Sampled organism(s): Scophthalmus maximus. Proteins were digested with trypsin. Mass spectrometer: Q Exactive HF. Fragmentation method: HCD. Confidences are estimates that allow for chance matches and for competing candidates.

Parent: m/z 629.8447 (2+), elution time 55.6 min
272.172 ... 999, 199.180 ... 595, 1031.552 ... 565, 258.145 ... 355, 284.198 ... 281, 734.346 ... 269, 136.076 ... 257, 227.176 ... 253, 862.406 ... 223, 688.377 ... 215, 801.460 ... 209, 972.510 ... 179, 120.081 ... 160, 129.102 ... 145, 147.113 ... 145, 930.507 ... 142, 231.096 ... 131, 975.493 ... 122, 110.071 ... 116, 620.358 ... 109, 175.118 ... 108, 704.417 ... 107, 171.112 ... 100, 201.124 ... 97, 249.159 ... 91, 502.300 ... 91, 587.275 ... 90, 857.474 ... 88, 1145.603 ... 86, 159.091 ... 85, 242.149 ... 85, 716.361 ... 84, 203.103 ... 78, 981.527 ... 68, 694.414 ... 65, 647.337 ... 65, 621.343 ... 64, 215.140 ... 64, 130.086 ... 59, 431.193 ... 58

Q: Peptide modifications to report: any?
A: No, there is none to report.

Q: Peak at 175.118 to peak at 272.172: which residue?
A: The gap comes to 97.054. The residue that fits is proline (P), residue mass 97.053.

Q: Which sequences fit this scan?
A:
#1 IGLLQFAEDPR | 99%

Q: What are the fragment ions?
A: y1 = 175.118, y2 = 272.172, y5 = 587.275, y6 = 734.346, y7 = 862.406, y8 = 975.493, y10 = 1145.603, b2 = 171.112, b3 = 284.198, Imm-F = 120.081
Probably co-isolated: LITELWNAGIK [z=2] - y1 = 147.113, b2 = 227.176, y5 = 502.300, y6 = 688.377, y7 = 801.460, y8 = 930.507, y9 = 1031.552